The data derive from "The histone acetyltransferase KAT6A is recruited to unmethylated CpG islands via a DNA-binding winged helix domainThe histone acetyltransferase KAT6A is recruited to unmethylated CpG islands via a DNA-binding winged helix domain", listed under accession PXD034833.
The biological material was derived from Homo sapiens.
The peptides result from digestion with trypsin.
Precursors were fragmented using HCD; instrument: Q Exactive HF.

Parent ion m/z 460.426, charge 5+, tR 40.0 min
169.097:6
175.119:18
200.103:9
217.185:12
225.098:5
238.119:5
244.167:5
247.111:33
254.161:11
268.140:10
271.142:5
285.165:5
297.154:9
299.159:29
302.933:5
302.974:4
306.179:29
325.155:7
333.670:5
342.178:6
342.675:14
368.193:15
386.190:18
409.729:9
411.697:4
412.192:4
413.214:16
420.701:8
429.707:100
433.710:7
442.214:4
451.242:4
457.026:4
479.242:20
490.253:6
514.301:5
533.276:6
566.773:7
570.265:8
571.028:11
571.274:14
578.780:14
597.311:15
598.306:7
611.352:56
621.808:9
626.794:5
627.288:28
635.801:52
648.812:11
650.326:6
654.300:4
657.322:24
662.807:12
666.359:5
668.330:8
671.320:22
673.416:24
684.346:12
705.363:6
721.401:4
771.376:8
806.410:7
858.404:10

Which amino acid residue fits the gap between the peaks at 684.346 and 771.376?
The gap is 87.030, which matches serine (S), residue mass 87.032.

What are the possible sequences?
QRPSEERIC[+57.0215]NAVSSSHGLDR
Posterior probability: 99%

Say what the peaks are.
- y1+, 175.12
- y5+, 597.31
- y5++, 299.16
- y6+, 684.35
- y6++, 342.68
- y7+, 771.38
- y7++, 386.19
- y8+, 858.40
- y8++, 429.71
- y9++, 479.24
- b2+, 285.17
- b9++, 578.78
- b10++, 635.80
- b11++, 671.32
- y6-H2O++, 333.67
- y8-H2O++, 420.70
- b2-NH3+, 268.14
- b4-H2O+, 451.24
- b7-NH3++, 433.71
- b8-NH3++, 490.25
- b9-NH3++, 570.27
- b10-H2O++, 626.79
- b10-NH3++, 627.29
- b11-NH3++, 662.81
- precursor-NH3^5, 457.03
- int(SH), 225.10
- int(RP), 254.16